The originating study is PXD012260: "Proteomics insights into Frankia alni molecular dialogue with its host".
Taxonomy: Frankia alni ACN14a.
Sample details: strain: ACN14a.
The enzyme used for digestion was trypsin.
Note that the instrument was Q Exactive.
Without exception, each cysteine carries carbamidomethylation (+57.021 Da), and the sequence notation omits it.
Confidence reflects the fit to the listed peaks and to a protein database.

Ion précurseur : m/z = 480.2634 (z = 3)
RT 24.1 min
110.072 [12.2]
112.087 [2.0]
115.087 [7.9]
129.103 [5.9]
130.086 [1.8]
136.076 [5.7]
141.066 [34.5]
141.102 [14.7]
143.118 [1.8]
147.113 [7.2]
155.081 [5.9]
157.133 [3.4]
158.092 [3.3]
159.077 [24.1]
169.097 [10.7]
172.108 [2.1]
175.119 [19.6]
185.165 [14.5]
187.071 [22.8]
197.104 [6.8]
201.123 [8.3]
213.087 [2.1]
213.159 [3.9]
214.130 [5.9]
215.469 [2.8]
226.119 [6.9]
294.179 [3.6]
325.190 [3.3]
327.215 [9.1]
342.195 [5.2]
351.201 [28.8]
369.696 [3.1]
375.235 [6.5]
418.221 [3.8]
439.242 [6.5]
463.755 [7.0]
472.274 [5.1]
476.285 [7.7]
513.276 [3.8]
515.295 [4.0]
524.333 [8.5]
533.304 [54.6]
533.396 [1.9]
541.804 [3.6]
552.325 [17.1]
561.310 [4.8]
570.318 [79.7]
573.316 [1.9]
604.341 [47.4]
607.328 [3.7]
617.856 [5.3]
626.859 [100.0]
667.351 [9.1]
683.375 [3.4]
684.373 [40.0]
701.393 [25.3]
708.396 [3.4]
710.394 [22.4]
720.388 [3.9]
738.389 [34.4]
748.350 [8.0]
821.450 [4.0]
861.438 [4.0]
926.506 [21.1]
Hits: {"ADIGRPGAPAGTSLR": "almost certain, 99%"}
Modifications: none
Mass error: -0.3 ppm
Explained intensity: 77%
Bonds covered: 12 of 14
Ion assignments: 112.09 imm(R-17) | 141.10 internal-AP-28 | 155.08 internal-PG | 158.09 y1-17 | 159.08 a2 | 169.10 internal-AP | 175.12 y1 | 187.07 b2 | 201.12 internal-SL | 214.13 internal-GR | 226.12 internal-PGA | 327.22 internal-IGR | 342.20 y7-18^2+ | 351.20 y7^2+ | 369.70 b8^2+ | 375.24 y3 | 418.22 b9^2+ | 463.76 y10^2+ | 476.29 y4 | 513.28 b5 | 515.30 y5-18 | 533.30 y5 | 541.80 y11^2+ | 561.31 y12-18^2+ | 570.32 y12^2+ | 604.34 y6 | 617.86 y13-18^2+ | 626.86 y13^2+ | 667.35 b7 | 684.37 y14^2+ | 701.39 y7 | 710.39 a8 | 738.39 b8 | 926.51 y10